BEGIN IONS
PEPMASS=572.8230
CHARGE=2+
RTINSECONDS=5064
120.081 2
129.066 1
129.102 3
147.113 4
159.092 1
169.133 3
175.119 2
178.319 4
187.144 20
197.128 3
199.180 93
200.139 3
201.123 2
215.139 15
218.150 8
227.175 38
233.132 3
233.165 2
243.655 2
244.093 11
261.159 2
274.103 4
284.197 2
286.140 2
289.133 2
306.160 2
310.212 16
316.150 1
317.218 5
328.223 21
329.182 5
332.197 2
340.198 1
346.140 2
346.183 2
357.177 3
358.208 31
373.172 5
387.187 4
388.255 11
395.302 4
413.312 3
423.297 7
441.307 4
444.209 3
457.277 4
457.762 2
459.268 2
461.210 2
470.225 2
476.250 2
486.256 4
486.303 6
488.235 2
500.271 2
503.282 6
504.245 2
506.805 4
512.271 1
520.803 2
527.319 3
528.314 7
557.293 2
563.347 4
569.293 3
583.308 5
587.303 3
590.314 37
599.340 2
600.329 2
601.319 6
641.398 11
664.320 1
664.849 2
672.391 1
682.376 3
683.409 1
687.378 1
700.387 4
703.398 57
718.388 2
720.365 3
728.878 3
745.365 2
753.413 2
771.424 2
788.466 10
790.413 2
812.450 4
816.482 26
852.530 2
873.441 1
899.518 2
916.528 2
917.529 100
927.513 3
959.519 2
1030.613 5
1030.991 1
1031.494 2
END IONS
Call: AGDLFLAVPGGK
Probability correct: 90%
Precursor error: +2.3 ppm; Matched intensity: 13%; Bond coverage: 9 of 11; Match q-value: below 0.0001; Neutral mass: 1143.631 Da; Residues whose order the peaks leave open: A1-G2
Labelled peaks:
* 120.081 = imm. F
* 129.066 = b2
* 129.102 = y1-H2O
* 147.113 = y1
* 244.093 = b3
* 261.159 = y3
* 329.182 = a4
* 340.198 = y4-H2O
* 357.177 = b4
* 358.208 = y4
* 457.277 = y5
* 476.250 = a5
* 504.245 = b5
* 528.314 = y6
* 641.398 = y7
* 788.466 = y8
Probably co-isolated: LITLISDAVAK (2+, m/z 572.35): y2 218.150, b2 227.175, y3 317.218, b3 328.223, y4 388.255, b4 441.307, y5 503.282, y6 590.314, y7 703.398, y8 816.482, y9 917.529, y10 1030.613

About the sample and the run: Conditions of this sample: organism: Homo sapiens; method: Orbitrap Fusion Lumos, trypsin digest, EThcD. The sample was digested using trypsin. Fragmentation was carried out by HCD.